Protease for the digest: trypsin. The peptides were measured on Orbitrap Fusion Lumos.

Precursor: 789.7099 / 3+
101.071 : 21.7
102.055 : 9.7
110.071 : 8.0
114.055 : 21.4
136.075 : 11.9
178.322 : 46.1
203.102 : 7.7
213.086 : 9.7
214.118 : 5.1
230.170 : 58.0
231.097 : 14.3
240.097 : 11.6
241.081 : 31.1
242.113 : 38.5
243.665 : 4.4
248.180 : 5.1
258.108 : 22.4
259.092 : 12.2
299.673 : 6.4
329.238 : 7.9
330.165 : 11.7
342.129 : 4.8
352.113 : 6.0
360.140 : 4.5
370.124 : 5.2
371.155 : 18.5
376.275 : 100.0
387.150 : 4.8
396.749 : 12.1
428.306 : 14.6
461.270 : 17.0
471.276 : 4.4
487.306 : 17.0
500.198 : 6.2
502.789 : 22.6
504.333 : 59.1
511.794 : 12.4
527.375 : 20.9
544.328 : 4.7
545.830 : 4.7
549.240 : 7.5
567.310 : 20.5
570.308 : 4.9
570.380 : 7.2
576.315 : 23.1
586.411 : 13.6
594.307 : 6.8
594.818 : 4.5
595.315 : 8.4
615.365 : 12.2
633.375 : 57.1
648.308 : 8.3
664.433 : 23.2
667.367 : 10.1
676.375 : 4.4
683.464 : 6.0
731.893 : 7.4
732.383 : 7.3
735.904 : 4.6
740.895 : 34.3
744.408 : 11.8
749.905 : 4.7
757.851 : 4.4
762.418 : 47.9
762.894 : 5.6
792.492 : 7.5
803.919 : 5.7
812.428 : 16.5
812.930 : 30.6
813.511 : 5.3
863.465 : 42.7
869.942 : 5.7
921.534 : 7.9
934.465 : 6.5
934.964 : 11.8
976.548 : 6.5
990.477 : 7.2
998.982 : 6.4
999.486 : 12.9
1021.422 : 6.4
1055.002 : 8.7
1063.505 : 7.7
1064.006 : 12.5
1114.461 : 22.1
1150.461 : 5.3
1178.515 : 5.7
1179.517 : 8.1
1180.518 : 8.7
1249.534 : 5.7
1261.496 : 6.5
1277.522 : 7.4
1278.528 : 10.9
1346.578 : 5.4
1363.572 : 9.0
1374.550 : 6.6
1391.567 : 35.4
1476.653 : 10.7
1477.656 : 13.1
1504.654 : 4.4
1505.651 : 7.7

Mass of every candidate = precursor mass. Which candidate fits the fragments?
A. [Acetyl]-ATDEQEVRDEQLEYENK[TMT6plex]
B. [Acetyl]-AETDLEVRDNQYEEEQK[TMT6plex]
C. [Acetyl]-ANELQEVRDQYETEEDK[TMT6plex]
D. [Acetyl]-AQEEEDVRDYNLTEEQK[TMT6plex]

Answer: D
Ion matches (b and y): 2 for A, 6 for B, 2 for C and 20 for D.

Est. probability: 99%
Ions assigned: y1+ (376.275), y2+ (504.333), whole tag (230.170), y3+ (633.375), y4+ (762.418), y5+ (863.465), b2+ (242.113), b11+ (1391.567), int EE-H2O (241.081), y11++ isotope (812.930), int QE (258.108), b9+ (1114.461), immonium Q (101.071), b1+ (114.055), b3+ (371.155), y2-NH3+ (487.306), y11++ (812.428), int TE (231.097), a12+ isotope (1477.656), y14++ isotope (999.486), y15++ isotope (1064.006), int EE (259.092), y3-H2O+ (615.365), immonium Y (136.075), y13++ isotope (934.964), y4-H2O+ (744.408), int QE-H2O (240.097), b10+ isotope (1278.528), a12+ (1476.653), int TE-H2O (213.086), immonium E (102.055), a11+ (1363.572), int TE-CO (203.102), b12+ isotope (1505.651), y15++ (1063.505), int RDYN (549.240), b10+ (1277.522), y14-NH3++ (990.477), b11-NH3+ (1374.550), y6+ (976.548), y13++ (934.465), y14++ (998.982), b4+ (500.198), y11-NH3++ (803.919), y12++ (869.942), a10+ (1249.534), y10++ (762.894), a2+ (214.118), int TEE-H2O (342.129), int QEE (387.150), int TEE (360.140), b12+ (1504.654)